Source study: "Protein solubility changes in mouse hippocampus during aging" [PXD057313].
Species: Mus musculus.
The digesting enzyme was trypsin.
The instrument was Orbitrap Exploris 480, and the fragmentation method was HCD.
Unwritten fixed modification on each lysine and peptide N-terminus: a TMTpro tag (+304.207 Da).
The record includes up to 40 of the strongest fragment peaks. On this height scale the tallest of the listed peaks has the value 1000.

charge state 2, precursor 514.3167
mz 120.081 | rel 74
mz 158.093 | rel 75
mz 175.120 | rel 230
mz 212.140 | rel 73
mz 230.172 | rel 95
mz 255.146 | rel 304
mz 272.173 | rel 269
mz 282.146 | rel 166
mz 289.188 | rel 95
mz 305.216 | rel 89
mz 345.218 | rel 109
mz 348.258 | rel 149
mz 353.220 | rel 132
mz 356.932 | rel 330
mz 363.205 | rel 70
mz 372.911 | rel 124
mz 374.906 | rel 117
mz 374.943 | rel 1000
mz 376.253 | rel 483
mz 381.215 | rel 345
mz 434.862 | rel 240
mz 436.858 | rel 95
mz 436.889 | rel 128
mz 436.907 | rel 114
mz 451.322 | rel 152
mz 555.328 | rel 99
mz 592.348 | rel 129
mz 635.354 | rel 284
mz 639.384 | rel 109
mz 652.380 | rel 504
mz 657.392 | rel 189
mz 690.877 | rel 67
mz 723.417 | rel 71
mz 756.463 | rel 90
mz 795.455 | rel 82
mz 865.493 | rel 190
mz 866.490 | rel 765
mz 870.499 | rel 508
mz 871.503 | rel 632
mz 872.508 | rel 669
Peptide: APPSVPR, very strong
Elemental formula: C40[13C]7H79N11[15N]2O12; Theoretical neutral mass: 1026.6147 Da; Mass error: +4.1 ppm; Share of listed intensity explained: 36%; From protein: Dynamin 3 (Dnm3, E0CXZ8); Location: 302-308; Taxon: Mus musculus; Residues the ladder does not order: P3-S4
Fragment assignments:
652.38: y6
376.25: b1
381.22: int(PPSV)
255.15: y2-NH3
635.35: y6-NH3
272.17: y2
175.12: y1
657.39: b4
282.15: int(PPS)
348.26: a1
639.38: b4-H2O
555.33: y5
756.46: b5
305.22: tag ion
158.09: y1-NH3